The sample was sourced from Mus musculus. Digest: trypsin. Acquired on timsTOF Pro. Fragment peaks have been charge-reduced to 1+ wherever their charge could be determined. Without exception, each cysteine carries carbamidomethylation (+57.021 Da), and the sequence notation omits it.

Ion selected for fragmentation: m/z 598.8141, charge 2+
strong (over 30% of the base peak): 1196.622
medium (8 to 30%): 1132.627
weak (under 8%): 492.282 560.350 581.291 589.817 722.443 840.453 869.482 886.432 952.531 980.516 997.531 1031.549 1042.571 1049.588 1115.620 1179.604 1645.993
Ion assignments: y5 at 722.44 | y7 +ET at 952.53 | y8 +P at 1049.59 | b7-NH3 at 886.43 | precursor-H2O(2+) at 589.82 | precursor at 1196.62
Peptide candidates:
  M(ox)PETK(hib)TIFK (30%)
  M(ox)PETKTIFK(hib) (5%)
The fragments leave the site open.